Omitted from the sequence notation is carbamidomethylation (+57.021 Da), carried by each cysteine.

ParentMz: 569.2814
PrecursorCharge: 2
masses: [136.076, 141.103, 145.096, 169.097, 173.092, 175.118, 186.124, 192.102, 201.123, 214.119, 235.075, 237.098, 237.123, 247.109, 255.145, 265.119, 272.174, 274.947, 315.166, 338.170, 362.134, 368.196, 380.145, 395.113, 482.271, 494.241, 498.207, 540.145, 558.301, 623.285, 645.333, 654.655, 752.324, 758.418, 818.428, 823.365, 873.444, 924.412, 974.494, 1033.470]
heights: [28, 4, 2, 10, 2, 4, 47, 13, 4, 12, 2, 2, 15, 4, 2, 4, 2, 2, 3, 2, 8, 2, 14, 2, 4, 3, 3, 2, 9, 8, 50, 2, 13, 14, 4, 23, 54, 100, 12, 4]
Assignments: 175.118: y1 +R, 272.174: y2 +P, 558.301: y5 +SQA, 645.333: y6 +S, 758.418: y7 +I, 873.444: y8 +D, 974.494: y9 +T, 265.119: b2 +YT, 380.145: b3 +D, 255.145: y2-NH3, 247.109: b2-H2O, 362.134: b3-H2O, 237.123: a2, 141.103: int AP-CO, 169.097: int AP, 201.123: int IS, 136.076: immonium Y
Best match: YTDISSQAPR (firm)
PTMs: none
Monoisotopic mass: 1136.5462 Da
Intensity explained: 48%
Bonds covered: 7 of 9
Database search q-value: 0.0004
From protein: TELO2-interacting protein 1 homolog isoform X1 (LOC113496337, A0A7E5VSI8)
Protein positions: 604-613
Neutral mass: 1136.548 Da
Order taken from the database: S6-A8

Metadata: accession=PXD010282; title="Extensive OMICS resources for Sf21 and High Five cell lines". Organisms in this study: Spodoptera frugiperda and Trichoplusia ni. Sample details: strain: High Five; material: cells; extract: tryptic peptides, high pH reversed-phase prefractionated; method: MaxQuant Andromeda peak list, HCD FTMS. Protease: trypsin. The software merged each recognised isotope cluster into one peak at charge 1.